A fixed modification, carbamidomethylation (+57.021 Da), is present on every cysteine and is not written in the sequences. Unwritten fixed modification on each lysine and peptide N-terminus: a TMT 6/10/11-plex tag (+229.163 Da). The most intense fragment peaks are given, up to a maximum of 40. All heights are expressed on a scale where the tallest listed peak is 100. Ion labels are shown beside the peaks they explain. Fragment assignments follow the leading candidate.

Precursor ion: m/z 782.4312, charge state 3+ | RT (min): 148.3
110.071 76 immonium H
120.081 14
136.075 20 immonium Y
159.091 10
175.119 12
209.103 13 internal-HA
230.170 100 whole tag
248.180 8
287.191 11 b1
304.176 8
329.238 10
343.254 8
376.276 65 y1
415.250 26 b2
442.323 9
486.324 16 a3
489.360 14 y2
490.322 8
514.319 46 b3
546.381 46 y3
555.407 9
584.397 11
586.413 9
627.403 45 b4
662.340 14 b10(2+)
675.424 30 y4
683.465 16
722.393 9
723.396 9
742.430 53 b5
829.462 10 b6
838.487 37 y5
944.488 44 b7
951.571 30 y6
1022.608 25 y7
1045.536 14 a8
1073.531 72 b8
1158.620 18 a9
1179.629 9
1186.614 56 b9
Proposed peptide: GQVLN[+0.9840]SDELHALYEGLK
Posterior probability: 0.99
PTMs: deamidation on N5; Formula: C99[13C]8H171N23[15N]2O33; Precursor mass error: +1.6 ppm; Order not shown by the fragments: none

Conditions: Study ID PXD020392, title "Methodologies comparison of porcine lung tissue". The sample analysed here came from Sus scrofa domesticus. Experimental condition: material: lung tissue; tmt mix: control and hydrogen sulfide inhalation lung samples; fraction: fraction 4. Digestion of the proteins employed trypsin. Note that the data were acquired on Orbitrap Fusion Lumos with HCD fragmentation.